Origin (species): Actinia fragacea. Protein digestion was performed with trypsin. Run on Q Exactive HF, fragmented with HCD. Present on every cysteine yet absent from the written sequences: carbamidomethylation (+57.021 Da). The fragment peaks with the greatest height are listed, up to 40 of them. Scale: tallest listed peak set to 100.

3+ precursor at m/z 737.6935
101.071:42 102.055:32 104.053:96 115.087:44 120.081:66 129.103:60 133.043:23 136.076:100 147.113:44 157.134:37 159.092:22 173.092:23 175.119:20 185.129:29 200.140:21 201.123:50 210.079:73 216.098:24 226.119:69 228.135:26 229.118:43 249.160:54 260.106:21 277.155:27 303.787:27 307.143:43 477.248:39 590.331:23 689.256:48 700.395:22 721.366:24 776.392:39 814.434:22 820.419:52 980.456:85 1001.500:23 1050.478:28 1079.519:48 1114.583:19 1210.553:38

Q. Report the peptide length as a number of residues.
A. Number of residues: 19.

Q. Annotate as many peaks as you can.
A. y1 +K at 147.113; y2 +C at 307.143; y4 +GL at 477.248; y5 +L at 590.331; y7 +TE at 820.419; y8 +C at 980.456; y9 +V at 1079.519; y10 +M at 1210.553; b2 +YL at 277.155; b7 at 776.392; b9 +PQ at 1001.500; y1-H2O at 129.103; a2 at 249.160; LN-CO internal at 200.140; LS internal at 201.123; SQ internal at 216.098; PQ internal at 226.119; LN internal at 228.135; QM internal at 260.106; immonium Q at 101.071; immonium E at 102.055; immonium M at 104.053; immonium C(cam) at 133.043; immonium Y at 136.076

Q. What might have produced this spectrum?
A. YLSQGLNPQMVCTELGLCK
ID confidence: firm, 99%

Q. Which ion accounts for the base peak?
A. The ion immonium Y accounts for m/z 136.076: the immonium ion of tyrosine.

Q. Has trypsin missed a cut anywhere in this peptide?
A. No site was missed.

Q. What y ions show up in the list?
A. y1, y2, y4, y5, y7, y8, y9 and y10.